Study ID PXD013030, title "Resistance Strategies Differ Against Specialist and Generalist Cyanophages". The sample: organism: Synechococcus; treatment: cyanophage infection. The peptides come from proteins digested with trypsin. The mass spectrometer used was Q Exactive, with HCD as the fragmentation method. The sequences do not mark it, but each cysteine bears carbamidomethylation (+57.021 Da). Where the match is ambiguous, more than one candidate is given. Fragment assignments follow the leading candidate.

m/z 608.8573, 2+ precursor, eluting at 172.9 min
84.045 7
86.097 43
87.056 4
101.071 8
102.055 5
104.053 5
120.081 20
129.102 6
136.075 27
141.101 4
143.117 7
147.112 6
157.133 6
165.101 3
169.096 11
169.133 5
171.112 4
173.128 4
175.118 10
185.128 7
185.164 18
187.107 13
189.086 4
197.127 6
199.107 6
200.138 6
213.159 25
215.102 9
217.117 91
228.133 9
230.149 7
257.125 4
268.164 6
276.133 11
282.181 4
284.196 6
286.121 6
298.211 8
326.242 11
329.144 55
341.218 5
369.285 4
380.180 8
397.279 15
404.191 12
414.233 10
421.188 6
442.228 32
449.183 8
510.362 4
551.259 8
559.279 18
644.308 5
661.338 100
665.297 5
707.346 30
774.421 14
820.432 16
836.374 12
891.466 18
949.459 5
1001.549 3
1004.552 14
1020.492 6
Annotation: 175.118 [y1], 551.259 [y5], 707.346 [y7], 820.432 [y8], 891.466 [y9], 1004.552 [y10], 213.159 [b2], 326.242 [b3], 397.279 [b4], 510.362 [b5], 185.164 [a2], 369.285 [a4], 284.196 [int ALV], 298.211 [int LLA], 341.218 [int ALVG], 86.097 [Imm-L/I], 104.053 [Imm-M]
Matches:
#1 VLLALVGTGMSR, probability 0.99
Mods: none
Elemental formula: C53H97N15O15S
Error: -0.7 ppm
Explained intensity: 28%
Cleavages seen: 6 of 11
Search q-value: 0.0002
Measured neutral mass: 1215.700 Da
Likely co-fragmented peptide: DVNLIPFAGNR/2 at m/z 608.33, with 215.102 [b2], 329.144 [b3], 442.228 [b4], 661.338 [y6], 774.421 [y7], 1001.549 [y9]